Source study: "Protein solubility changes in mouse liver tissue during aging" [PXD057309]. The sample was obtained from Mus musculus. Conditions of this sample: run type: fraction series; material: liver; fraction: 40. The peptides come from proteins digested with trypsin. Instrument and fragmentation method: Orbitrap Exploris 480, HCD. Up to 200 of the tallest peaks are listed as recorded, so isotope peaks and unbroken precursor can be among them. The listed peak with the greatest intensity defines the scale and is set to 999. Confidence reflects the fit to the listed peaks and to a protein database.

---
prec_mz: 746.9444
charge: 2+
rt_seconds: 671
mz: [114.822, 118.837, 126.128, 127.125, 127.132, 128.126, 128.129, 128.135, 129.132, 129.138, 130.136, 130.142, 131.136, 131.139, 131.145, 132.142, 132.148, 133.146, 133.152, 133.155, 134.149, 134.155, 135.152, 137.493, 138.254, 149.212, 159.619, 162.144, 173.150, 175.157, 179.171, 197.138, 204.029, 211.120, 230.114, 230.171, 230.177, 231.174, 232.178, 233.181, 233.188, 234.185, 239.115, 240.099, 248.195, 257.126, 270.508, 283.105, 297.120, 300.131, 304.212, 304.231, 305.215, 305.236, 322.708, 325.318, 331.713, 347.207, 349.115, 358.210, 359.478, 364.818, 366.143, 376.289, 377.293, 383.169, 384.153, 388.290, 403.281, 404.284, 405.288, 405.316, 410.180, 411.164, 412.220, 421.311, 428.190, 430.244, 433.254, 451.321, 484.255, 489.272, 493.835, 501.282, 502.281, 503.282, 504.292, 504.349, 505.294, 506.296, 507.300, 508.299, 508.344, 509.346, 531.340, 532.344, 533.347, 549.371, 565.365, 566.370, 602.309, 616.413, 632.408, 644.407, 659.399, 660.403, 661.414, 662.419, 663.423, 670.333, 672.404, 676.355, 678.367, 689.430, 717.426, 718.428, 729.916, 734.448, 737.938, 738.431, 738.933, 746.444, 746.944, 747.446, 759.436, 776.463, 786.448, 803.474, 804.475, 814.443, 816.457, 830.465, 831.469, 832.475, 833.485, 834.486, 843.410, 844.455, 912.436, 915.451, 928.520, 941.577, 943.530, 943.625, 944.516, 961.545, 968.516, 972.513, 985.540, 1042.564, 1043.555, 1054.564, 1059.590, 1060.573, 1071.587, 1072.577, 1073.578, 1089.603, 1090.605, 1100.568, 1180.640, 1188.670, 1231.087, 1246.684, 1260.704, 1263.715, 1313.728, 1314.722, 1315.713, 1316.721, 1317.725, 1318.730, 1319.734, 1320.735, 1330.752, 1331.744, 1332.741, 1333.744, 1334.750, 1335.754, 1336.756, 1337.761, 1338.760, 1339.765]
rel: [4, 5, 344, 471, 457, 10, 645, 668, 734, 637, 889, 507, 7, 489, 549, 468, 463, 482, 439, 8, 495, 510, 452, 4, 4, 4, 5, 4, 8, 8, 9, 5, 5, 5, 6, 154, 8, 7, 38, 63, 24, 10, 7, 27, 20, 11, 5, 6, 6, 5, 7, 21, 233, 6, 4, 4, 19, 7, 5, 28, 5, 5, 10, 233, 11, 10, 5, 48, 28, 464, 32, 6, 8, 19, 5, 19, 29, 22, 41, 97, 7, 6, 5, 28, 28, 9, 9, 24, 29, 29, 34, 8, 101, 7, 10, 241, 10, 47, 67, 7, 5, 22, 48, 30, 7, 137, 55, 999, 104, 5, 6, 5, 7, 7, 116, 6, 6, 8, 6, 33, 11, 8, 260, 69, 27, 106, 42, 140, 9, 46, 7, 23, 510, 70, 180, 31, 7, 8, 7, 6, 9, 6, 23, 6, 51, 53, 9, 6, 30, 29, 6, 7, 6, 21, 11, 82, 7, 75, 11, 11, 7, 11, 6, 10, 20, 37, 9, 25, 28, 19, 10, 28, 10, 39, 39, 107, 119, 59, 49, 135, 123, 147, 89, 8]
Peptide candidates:
1) (tmtpro)-VQQGNPGGK(tmtpro) (prob. 99%)
Mods: a TMTpro tag on the N-terminus and a TMTpro tag on K9
Calculated mass: 1491.8655 Da
Error: +5.9 ppm
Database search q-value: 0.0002
Source protein: Lipoma-preferred partner homolog (Lpp, Q8BFW7)
Residues: 101-109
Organism: Mus musculus
Residues the ladder does not order: none
Fragment assignments: 126.128 reporter, 127.125 reporter, 127.132 reporter, 128.126 reporter, 128.129 reporter, 128.135 reporter, 129.132 reporter, 129.138 reporter, 130.136 reporter, 130.142 reporter, 131.136 reporter, 131.139 reporter, 131.145 reporter, 132.142 reporter, 132.148 reporter, 133.146 reporter, 133.152 reporter, 133.155 reporter, 134.149 reporter, 134.155 reporter, 135.152 reporter, 257.126 int(QQ), 300.131 int(QGN), 305.215 whole tag, 331.713 y4 2+, 376.289 a1, 377.293 a1 isotope, 404.284 b1, 405.288 b1 isotope, 428.190 int(QQGN), 451.321 y1, 504.349 a2, 508.344 y2, 509.346 y2 isotope, 532.344 b2, 533.347 b2 isotope, 565.365 y3, 566.370 y3 isotope, 632.408 a3, 644.407 y4-H2O, 660.403 b3, 662.419 y4, 663.423 y4 isotope, 689.430 a4, 717.426 b4, 718.428 b4 isotope, 737.938 p-H2O 2+, 738.431 p-NH3 2+, 738.933 p-NH3 2+ isotope, 746.944 p 2+, 747.446 p 2+ isotope, 759.436 y5-NH3, 776.463 y5, 803.474 a5, 804.475 a5 isotope, 814.443 b5-NH3, 816.457 y6-NH3, 831.469 b5, 832.475 b5 isotope, 833.485 y6, 834.486 y6 isotope, 928.520 b6, 944.516 y7-NH3, 961.545 y7, 968.516 b7-NH3, 985.540 b7, 1042.564 b8, 1072.577 y8-NH3, 1073.578 y8-NH3 isotope, 1089.603 y8, 1090.605 y8 isotope